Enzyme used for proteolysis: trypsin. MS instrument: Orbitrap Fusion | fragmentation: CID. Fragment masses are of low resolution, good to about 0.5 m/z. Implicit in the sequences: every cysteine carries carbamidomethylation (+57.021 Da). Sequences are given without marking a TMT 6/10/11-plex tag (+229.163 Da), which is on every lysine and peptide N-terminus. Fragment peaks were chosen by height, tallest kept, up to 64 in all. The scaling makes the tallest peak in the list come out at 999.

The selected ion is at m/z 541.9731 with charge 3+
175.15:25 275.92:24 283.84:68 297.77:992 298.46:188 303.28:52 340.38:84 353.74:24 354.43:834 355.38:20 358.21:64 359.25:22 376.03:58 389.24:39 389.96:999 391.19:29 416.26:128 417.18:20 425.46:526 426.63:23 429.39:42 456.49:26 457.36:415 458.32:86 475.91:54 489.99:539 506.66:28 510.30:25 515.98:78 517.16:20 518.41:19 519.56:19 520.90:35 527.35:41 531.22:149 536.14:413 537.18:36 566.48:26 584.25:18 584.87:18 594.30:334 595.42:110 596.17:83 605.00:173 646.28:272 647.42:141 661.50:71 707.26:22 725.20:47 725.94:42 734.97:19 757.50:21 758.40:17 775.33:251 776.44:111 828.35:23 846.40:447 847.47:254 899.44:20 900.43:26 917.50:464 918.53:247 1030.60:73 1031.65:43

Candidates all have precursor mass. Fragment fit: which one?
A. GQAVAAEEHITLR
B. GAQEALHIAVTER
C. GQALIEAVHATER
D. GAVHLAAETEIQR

D - GAVHLAAETEIQR. Matched b and y ions stand at 5 for A, 3 for B, 5 for C and 22 for D.

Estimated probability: 99%
Fragment assignments:
  175.15 y1
  297.77 b4++
  303.28 y2
  354.43 b5++
  358.21 b2
  359.25 b2 isotope
  389.96 b6++ or y10+++
  416.26 y3
  417.18 y3 isotope
  425.46 b7++
  457.36 b3
  458.32 b3 isotope
  489.99 b8++
  515.98 y9++
  527.35 y4-H2O
  531.22 b9-H2O++
  536.14 prec-H2O+++
  594.30 b4
  595.42 b4 isotope
  605.00 b10++
  646.28 y5
  647.42 y5 isotope
  661.50 b11++
  775.33 y6
  776.44 y6 isotope
  828.35 y7-H2O
  846.40 y7
  847.47 y7 isotope
  900.43 y8-NH3
  917.50 y8
  918.53 y8 isotope
  1030.60 y9
  1031.65 y9 isotope